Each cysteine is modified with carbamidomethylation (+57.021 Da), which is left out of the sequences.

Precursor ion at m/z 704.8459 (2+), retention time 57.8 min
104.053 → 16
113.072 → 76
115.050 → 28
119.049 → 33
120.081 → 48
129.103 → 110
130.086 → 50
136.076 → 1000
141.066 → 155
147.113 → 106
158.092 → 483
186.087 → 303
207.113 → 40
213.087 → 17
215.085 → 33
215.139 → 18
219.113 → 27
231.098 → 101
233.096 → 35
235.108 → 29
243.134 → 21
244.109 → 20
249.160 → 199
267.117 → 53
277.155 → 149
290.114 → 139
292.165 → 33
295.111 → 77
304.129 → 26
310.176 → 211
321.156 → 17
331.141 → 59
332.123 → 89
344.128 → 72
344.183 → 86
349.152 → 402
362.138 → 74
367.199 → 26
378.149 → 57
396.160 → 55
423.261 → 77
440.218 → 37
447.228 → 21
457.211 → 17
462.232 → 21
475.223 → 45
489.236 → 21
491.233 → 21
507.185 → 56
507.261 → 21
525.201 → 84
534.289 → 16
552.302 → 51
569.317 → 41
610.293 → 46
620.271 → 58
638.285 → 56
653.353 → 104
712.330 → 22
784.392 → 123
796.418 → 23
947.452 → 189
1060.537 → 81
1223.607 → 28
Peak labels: y1 (147.113) | y2 (310.176) | y3 (423.261) | y4 (552.302) | y5 (653.353) | y6 (784.392) | y7 (947.452) | y8 (1060.537) | y9 (1223.607) | b2 (186.087) | b3 (349.152) | b4 (462.232) | y1-H2O (129.103) | y1-NH3 (130.086) | y2-H2O (292.165) | y4-H2O (534.289) | b3-H2O (331.141) | b3-NH3 (332.123) | a2 (158.092) | a3 (321.156) | int AY-CO (207.113) | int TE-H2O (213.087) | int MT-H2O (215.085) | int EI-CO (215.139) | int TE (231.098) | int MT (233.096) | int AY (235.108) | int EI (243.134) | int YL-CO (249.160) | int YM-CO (267.117) | int YL (277.155) | int YM (295.111) | int MTE-H2O (344.128) | int TEI (344.183) | int MTE (362.138) | int YMT-H2O (378.149) | int YMT (396.160) | int YLY (440.218) | int MTEI (475.223) | int YMTE (525.201) | immonium M (104.053) | immonium Y (136.076)
Candidates:
- NAYLYMTEIYK [99%]
PTMs: none
Calculated mass: 1407.6744 Da
Explained intensity: 83%
Cleavages seen: 9 of 10
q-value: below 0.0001
Protein match: Uncharacterized protein (FUT82_06465, A0A0B7GV07)
Neutral mass: 1407.677 Da

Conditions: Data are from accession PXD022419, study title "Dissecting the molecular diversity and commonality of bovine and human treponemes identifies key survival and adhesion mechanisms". Enzyme: trypsin. Instrument of acquisition: Q Exactive.